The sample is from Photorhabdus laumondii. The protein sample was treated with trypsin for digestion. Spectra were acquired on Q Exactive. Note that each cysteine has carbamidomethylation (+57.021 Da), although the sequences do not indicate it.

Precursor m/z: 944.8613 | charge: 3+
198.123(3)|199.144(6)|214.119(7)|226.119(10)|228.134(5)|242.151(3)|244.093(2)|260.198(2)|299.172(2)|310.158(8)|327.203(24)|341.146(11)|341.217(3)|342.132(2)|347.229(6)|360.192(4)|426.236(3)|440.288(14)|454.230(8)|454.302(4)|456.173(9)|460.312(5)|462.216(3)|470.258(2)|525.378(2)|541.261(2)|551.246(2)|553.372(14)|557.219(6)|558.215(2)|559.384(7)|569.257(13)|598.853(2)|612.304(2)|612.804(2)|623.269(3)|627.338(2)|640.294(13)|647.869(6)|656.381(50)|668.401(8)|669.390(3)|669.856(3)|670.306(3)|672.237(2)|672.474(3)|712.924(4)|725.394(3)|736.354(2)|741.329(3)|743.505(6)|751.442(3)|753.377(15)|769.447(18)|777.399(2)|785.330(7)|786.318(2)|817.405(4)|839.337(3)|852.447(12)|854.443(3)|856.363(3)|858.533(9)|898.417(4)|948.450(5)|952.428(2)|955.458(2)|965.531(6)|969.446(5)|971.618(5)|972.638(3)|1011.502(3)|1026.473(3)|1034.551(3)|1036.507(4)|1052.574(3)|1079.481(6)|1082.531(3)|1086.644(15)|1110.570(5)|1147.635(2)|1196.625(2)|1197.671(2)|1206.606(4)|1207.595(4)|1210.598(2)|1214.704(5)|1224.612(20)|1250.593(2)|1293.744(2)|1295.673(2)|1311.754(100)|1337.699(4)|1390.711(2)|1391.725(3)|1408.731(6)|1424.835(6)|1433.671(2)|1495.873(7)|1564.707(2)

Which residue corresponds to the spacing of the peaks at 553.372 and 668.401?
Gap: 115.029 | Match: aspartate (D) | Residue mass: 115.027

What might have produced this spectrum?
{"VVQLLDTPDENIAIPQDIDAIVISLK": 0.99}

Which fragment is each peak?
198.123 (internal PQ-CO) | 199.144 (b2) | 226.119 (internal PQ) | 228.134 (internal VQ) | 242.151 (internal QL) | 244.093 (internal EN) | 260.198 (y2) | 299.172 (internal NIA) | 327.203 (b3) | 341.146 (internal PQD) | 341.217 (internal VQL) | 342.132 (internal PDE) | 347.229 (y3) | 440.288 (b4) | 454.230 (internal IPQD) | 454.302 (internal VQLL) | 456.173 (internal PDEN) | 460.312 (y4) | 470.258 (internal QLLD) | 525.378 (a5) | 553.372 (b5) | 559.384 (y5) | 569.257 (internal PDENI) | 598.853 (y11-H2O^2) | 640.294 (internal PDENIA) | 647.869 (y12-NH3^2) | 656.381 (y12^2) | 668.401 (b6) | 672.474 (y6) | 712.924 (y13^2) | 743.505 (y7) | 751.442 (b7-H2O) | 769.447 (b7) | 858.533 (y8) | 971.618 (y9) | 972.638 (y9 isotope) | 1086.644 (y10) | 1110.570 (b10) | 1196.625 (a11) | 1197.671 (y11-NH3) | 1206.606 (b11-H2O) | 1207.595 (b11-NH3) | 1214.704 (y11) | 1224.612 (b11) | 1293.744 (y12-H2O) | 1311.754 (y12) | 1337.699 (b12) | 1390.711 (b13-H2O) | 1391.725 (b13-H2O isotope) | 1408.731 (b13) | 1424.835 (y13) | 1495.873 (y14)

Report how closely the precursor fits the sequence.
The m/z calculates to 944.8583, so the error is +3.1 ppm.